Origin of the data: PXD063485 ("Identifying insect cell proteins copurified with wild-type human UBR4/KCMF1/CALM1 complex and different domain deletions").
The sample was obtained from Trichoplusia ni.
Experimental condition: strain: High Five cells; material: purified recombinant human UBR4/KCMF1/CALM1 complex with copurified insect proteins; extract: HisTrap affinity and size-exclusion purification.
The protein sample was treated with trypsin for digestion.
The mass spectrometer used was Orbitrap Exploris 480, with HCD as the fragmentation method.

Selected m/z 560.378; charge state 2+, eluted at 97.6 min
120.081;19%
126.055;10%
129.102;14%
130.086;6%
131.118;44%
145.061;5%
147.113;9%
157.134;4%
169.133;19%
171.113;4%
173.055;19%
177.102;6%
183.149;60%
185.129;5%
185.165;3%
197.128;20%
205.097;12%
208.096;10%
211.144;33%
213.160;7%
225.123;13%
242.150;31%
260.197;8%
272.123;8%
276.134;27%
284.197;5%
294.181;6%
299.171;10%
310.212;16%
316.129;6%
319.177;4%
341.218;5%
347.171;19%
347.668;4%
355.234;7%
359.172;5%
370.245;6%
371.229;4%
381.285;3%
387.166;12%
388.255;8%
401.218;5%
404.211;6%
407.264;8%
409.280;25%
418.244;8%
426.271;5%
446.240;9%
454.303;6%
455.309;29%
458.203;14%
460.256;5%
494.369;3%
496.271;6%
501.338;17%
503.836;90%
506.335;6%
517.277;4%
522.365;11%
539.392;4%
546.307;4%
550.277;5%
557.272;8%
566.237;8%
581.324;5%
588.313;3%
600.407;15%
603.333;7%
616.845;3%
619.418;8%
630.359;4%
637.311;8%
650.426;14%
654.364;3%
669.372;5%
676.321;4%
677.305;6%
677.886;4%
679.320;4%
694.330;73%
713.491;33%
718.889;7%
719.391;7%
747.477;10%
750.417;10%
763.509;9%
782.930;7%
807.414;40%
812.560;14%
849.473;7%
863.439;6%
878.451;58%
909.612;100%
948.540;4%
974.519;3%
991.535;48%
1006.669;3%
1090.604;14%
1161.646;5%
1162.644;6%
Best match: LPPVLVIQLK
Reliability: almost certain
Modified residues: none
Monoisotopic mass: 1118.7427 Da
Share of listed intensity explained: 41%
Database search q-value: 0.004
Protein: ubiquitinyl hydrolase 1 (LOC113492721, A0A7E5VD15)
Position in protein: 1753-1762
Order not fixed by the main ion series: none
Assigned peaks:
129.102  y1-H2O+
130.086  y1-NH3+
147.113  y1+
183.149  a2+
211.144  b2+
260.197  y2+
294.181  int(PPV)
310.212  int(PVL)
341.218  int(VIQ)
355.234  int(IQL)
370.245  y3-H2O+
371.229  y3-NH3+
388.255  y3+
407.264  b4+
409.280  int(PVLV)
454.303  int(LVIQ)
455.309  y8++
501.338  y4+
503.836  y9++
506.335  int(PPVLV)
522.365  int(PVLVI)
600.407  y5+
619.418  b6+
650.426  int(PVLVIQ)
713.491  y6+
812.560  y7+
909.612  y8+
1006.669  y9+